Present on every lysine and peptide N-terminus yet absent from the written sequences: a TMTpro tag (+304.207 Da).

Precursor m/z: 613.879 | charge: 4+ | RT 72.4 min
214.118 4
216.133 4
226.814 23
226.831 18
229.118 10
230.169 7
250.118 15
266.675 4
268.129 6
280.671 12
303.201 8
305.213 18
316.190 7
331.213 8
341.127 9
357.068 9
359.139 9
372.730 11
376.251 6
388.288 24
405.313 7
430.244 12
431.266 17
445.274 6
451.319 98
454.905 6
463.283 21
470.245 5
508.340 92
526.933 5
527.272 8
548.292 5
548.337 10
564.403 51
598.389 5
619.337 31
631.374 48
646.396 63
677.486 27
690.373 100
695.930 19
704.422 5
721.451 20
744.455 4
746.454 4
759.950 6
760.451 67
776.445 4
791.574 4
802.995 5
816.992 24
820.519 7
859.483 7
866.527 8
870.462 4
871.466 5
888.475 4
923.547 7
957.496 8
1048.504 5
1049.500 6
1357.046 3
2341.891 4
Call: ASPALDKVEIVNVGK, probability 0.70; ASPALDKVELVNVGK, probability 0.30
Measured neutral mass: 2451.487 Da
What each peak is (first sequence): int VN at 214.118 | int LD at 229.118 | intact tag at 305.213 | b1+ at 376.251 | b2-H2O+ at 445.274 | y1+ at 451.319 | b2+ at 463.283 | y2+ at 508.340 | int DK at 548.337 | b4+ at 631.374 | b7++ at 646.396 | b8++ at 695.930 | y4-NH3+ at 704.422 | y4+ at 721.451 | b5+ at 744.455 | b9++ at 760.451 | int DKVE at 776.445 | b10++ at 816.992 | y5+ at 820.519 | b6+ at 859.483 | b11++ at 866.527 | b12++ at 923.547

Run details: Digestion was done with trypsin. Spectra were acquired on Orbitrap Fusion Lumos.